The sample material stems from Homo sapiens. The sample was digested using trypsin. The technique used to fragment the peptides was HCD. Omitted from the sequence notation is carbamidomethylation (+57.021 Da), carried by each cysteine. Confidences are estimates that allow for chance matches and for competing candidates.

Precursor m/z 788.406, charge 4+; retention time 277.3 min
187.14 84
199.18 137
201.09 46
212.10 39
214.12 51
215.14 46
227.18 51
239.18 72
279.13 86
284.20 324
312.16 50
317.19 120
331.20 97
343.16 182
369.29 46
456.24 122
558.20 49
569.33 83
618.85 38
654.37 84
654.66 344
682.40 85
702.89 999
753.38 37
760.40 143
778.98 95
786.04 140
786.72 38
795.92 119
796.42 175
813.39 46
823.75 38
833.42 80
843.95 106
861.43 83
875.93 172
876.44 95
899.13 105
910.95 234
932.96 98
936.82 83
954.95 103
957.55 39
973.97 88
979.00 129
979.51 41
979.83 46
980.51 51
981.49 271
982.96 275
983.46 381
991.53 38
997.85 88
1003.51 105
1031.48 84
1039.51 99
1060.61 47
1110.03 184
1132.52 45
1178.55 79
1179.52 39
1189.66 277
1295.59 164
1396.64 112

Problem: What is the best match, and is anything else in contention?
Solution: (+43.01)-VAELLLLHGAEPNCADPATLTRPVHDAAR, very high, 99%

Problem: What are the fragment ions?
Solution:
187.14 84 internal-TL-CO
199.18 137 internal-LL-CO
201.09 46 internal-AE
212.10 39 internal-PN
214.12 51 b2
215.14 46 internal-TL
227.18 51 internal-LL
239.18 72 unknown
279.13 86 unknown
284.20 324 unknown
312.16 50 unknown
317.19 120 y3
331.20 97 unknown
343.16 182 b3
369.29 46 unknown
456.24 122 b4
558.20 49 internal-PNCAD
569.33 83 b5
618.85 38 y11^2
654.37 84 y12^2
654.66 344 y18^3
682.40 85 b6
702.89 999 y13^2
753.38 37 unknown
760.40 143 y14^2
778.98 95 unknown
786.04 140 y22^3
786.72 38 unknown
795.92 119 y15^2
796.42 175 y15^2+i
813.39 46 unknown
823.75 38 y23^3
833.42 80 unknown
843.95 106 unknown
861.43 83 y24^3
875.93 172 y16^2
876.44 95 unknown
899.13 105 y25^3
910.95 234 unknown
932.96 98 y17^2
936.82 83 y26^3
954.95 103 unknown
957.55 39 unknown
973.97 88 unknown
979.00 129 unknown
979.51 41 unknown
979.83 46 y27^3
980.51 51 unknown
981.49 271 y18^2
982.96 275 unknown
983.46 381 unknown
991.53 38 unknown
997.85 88 unknown
1003.51 105 y28^3
1031.48 84 unknown
1039.51 99 unknown
1060.61 47 b10
1110.03 184 y21^2
1132.52 45 unknown
1178.55 79 y22^2
1179.52 39 unknown
1189.66 277 b11
1295.59 164 unknown
1396.64 112 unknown